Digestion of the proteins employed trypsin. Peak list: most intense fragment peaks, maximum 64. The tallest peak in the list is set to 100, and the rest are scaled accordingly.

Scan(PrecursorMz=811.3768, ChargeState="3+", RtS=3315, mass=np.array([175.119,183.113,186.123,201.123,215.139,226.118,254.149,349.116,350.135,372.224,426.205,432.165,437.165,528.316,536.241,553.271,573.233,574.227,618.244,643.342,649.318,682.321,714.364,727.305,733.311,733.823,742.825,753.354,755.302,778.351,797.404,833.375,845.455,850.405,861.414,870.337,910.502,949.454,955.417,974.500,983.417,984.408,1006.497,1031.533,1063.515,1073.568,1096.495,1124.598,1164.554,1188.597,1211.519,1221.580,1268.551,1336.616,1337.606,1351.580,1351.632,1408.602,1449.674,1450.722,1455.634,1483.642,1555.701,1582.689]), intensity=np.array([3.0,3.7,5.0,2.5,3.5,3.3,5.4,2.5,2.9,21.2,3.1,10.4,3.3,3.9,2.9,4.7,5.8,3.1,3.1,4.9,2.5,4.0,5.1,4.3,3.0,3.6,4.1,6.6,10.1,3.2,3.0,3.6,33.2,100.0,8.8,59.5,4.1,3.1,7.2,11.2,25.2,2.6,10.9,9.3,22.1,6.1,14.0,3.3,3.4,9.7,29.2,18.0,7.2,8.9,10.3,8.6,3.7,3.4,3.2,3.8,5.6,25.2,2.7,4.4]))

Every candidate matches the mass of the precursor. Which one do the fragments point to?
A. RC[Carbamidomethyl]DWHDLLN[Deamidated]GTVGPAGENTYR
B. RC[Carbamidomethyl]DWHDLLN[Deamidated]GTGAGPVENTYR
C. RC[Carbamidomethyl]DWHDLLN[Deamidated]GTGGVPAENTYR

Final answer: C, RC[Carbamidomethyl]DWHDLLN[Deamidated]GTGGVPAENTYR. The matched b and y ions number 16 for A, 17 for B and 21 for C.

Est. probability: 0.99
Matched peaks:
y1 +R: 175.119
y4 +NTY: 553.271
y5 +E: 682.321
y6 +A: 753.354
y7 +P: 850.405
y9 +GV: 1006.497
y10 +G: 1063.515
y11 +T: 1164.554
y12 +G: 1221.580
y13 +N[Deamidated]: 1336.616
y14 +L: 1449.674
b3 +RC[Carbamidomethyl]D: 432.165
b4 +W: 618.244
b5 +H: 755.302
b6 +D: 870.337
b7 +L: 983.417
b8 +L: 1096.495
b9 +N[Deamidated]: 1211.519
b10 +G: 1268.551
b13 +TGG: 1483.642
b14 +V: 1582.689
y4-NH3: 536.241
y7-NH3: 833.375
b11-H2O: 1351.580
b12-H2O: 1408.602
b13-H2O++: 733.311
b13-NH3++: 733.823
a5: 727.305
a7: 955.417
a13: 1455.634
internal GVP: 254.149